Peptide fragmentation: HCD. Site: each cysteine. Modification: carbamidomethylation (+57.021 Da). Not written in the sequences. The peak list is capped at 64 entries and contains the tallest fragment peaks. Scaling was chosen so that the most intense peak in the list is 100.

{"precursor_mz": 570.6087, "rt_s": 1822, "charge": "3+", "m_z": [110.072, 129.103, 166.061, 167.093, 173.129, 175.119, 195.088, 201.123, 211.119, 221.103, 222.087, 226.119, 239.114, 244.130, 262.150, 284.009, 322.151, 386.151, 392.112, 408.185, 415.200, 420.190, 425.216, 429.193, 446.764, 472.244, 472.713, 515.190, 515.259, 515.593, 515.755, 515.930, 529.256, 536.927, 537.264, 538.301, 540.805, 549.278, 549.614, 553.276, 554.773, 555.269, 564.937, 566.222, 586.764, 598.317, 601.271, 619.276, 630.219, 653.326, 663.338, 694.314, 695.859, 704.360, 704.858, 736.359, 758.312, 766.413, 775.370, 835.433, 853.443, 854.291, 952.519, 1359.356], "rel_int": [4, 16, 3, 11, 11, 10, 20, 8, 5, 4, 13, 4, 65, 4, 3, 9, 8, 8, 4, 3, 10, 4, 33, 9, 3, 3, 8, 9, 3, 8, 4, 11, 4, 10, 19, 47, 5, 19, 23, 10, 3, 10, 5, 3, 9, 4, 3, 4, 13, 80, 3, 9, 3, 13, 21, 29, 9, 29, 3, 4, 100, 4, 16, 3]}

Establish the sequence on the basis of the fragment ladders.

Converting the precursor at m/z 570.6087 (3+) to neutral mass gives 1708.804 Da.

Starting from water plus a proton (19.018), the y series reads from the C-terminus:
y1 175.119: +156.101 = R
y2 262.150: +87.031 = S
y3 425.216: +163.066 = Y
y4 538.301: +113.085 = L/I
y5 653.326: +115.025 = D
y6 766.413: +113.087 = L/I
y7 853.443: +87.030 = S
y8 952.519: +99.076 = V
Last y ion to whole peptide (MH+): 757.29 = unidentified residues

From the N-terminus, the b series, with one proton (1.007) as its origin:
b2 239.114: +238.107 = a gap that may be H + T (this step gives no order)
b3 386.151: +147.037 = M(+15.99)
b4 515.190: +129.039 = E
b5 630.219: +115.029 = D
b6 758.312: +128.093 = K

Combined: <gap 238.107>M(ox)EDKVSLDLYSR. These steps give only the mass of each gap. Mass does not tell L from I, so L stands for either.

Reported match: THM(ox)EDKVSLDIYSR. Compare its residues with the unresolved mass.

238.107: TH, 238.107 by calculation
Calculated mass 1708.809 Da; observed 1708.804 Da.

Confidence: confident, 99%
Identified fragments:
  110.072 immonium H
  173.129 int(SL-CO)
  175.119 y1
  201.123 int(SL)
  211.119 a2
  221.103 b2-H2O
  239.114 b2
  244.130 int(DK)
  262.150 y2
  322.151 b3-CH4SO
  386.151 b3
  392.112 int(M(ox)ED)
  408.185 y3-NH3
  420.190 b7-H2O^2
  425.216 y3
  429.193 b7^2
  472.244 int(EDKV)
  472.713 b8^2
  515.190 b4
  529.256 b9^2
  536.927 y13^3
  538.301 y4
  540.805 y9^2
  549.278 p-CH4SO^3
  549.614 p-CH4SO^3 isotope
  564.937 p-NH3^3
  566.222 b5-CH4SO
  586.764 b10^2
  598.317 y10^2
  630.219 b5
  653.326 y5
  694.314 b6-CH4SO
  704.360 y12-CH4SO^2
  704.858 y12-CH4SO^2 isotope
  736.359 y12^2
  758.312 b6
  766.413 y6
  835.433 y7-H2O
  853.443 y7
  952.519 y8